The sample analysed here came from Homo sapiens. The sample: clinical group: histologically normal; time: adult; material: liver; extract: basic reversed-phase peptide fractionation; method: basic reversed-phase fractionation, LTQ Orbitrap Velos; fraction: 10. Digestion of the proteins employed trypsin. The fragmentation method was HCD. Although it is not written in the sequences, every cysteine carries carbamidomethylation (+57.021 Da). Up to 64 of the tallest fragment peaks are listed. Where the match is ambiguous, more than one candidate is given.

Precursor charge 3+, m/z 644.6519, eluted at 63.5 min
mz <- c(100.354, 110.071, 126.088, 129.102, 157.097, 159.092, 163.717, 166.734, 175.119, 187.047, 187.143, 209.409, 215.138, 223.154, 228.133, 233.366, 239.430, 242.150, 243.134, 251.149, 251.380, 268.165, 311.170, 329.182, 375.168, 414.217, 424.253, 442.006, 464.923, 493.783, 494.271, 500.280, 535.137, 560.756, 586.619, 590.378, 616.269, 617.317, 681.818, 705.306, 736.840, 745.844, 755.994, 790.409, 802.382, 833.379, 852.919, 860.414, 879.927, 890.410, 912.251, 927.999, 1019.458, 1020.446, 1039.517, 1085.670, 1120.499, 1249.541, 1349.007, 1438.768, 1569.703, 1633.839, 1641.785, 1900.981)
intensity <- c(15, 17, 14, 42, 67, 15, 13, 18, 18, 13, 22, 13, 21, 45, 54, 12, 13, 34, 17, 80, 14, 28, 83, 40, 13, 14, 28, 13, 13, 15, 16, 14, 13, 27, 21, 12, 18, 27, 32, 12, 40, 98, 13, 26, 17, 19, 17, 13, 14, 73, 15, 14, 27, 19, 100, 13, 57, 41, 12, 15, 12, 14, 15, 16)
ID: (carb)-LATLGALETEGTDGHTFR
Chance of being right: 0.99
Other candidates: none in contention
Mods: carbamylation on the N-terminus
Formula: C82H130N24O30
Monoisotopic mass: 1930.9385 Da
Precursor error: -2.4 ppm
Matched intensity: 56%
Source protein: Nucleoside diphosphate phosphatase ENTPD5 (ENTPD5, O75356)
Residues: 252-269
Protein's organism: Homo sapiens
Precursor neutral mass: 1930.934 Da
Stretches of unproven order: G5-A6, T12-D13, G14-F17
Labelled peaks:
y1 +R	175.119
y5	617.317
y7 +TD	833.379
y8 +G	890.410
y9 +E	1019.458
y10 +T	1120.499
y10^2+	560.756
y11 +E	1249.541
y12^2+ +L	681.818
y14^2+ +GA	745.844
y15^2+ +L	802.382
y16^2+ +T	852.919
b1 +(carb)-L	157.097
b2 +A	228.133
b3 +T	329.182
y11-H2O^2+	616.269
y14-H2O^2+	736.840
y17-NH3^2+	879.927
b3-H2O	311.170
b4-H2O	424.253
a1	129.102
internal TL-CO	187.143
internal TL	215.138
internal LGA	242.150
internal LE	243.134
imm(H)	110.071